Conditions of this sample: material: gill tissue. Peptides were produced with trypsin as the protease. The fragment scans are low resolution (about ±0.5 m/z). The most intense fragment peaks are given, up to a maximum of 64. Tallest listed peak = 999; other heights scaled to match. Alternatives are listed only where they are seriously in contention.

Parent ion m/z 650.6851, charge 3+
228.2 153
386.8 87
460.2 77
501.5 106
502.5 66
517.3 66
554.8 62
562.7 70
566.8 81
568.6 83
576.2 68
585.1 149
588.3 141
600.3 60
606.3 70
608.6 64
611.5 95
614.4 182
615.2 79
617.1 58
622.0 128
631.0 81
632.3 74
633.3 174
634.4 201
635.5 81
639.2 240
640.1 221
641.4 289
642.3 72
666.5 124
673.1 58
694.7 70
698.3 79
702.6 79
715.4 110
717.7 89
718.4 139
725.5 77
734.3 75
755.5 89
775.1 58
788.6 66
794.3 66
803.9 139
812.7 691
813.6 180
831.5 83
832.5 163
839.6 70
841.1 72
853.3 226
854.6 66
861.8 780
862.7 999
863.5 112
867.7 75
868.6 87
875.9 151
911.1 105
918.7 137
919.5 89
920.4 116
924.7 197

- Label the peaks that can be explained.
  501.5,y4
588.3,y5
831.5,y7
918.7,y8
585.1,y10²⁺
755.5,y13²⁺
812.7,y14²⁺
861.8,y15²⁺
228.2,b2
725.5,b13²⁺
641.4,y11²⁺ or a6

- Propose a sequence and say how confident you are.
  LNVNDLLHISNESNVLR [high]

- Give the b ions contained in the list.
  b2 and b13.

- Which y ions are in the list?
  y4, y5, y7, y8, y10, y13, y14 and y15.

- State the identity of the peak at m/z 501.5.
  Ion: y4. m/z: 501.5. Corresponds to the last 4 residues (NVLR), charge 1+.